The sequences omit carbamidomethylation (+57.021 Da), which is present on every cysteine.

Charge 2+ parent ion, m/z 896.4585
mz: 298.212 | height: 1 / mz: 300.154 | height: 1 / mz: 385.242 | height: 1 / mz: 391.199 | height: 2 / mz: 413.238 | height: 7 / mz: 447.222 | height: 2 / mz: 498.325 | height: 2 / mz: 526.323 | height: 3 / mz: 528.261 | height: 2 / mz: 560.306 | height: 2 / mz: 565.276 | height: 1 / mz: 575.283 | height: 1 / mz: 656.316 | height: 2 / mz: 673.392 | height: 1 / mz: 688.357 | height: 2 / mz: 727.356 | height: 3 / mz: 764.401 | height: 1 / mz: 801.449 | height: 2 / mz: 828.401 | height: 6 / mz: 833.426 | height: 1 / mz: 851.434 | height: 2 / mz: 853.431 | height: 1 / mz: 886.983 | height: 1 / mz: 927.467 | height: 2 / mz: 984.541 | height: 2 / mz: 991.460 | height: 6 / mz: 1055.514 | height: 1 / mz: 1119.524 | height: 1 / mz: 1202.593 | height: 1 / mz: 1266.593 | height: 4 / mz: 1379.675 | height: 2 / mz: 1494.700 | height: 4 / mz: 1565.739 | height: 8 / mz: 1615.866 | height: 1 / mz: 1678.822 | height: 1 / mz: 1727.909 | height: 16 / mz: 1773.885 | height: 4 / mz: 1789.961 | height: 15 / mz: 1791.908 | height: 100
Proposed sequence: IIADIFQYTAQHM[Oxidation]PK [99%]
Modified residues: oxidation on M13
Calculated monoisotopic mass: 1790.9025 Da
Precursor mass error: -0.1 ppm
Share of listed intensity explained: 76%
Taxon: Mus musculus
Observed mass: 1790.902 Da
Interpreted peaks:
y3: 391.20
y4: 528.26
y5: 656.32
y6: 727.36
y7: 828.40
y8: 991.46
y9: 1119.52
y10: 1266.59
y11: 1379.68
y12: 1494.70
y13: 1565.74
y14: 1678.82
b3: 298.21
b4: 413.24
b5: 526.32
b6: 673.39
b7: 801.45
y7-CH4SO: 764.40
y8-CH4SO: 927.47
y10-CH4SO: 1202.59
a4: 385.24
a5: 498.33
p: 1791.91
internal IAD: 300.15
internal ADIF: 447.22

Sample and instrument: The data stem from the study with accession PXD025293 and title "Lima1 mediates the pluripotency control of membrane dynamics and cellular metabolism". This sample is of Mus musculus origin. The sample: treatment: proximity-dependent biotinylation of Lima1 interactors; extract: anti-biotin antibody enrichment of biotinylated peptides. Protease used: trypsin. Measurements were performed with timsTOF Pro as the instrument. Note that fragments of known charge are reported as if singly charged.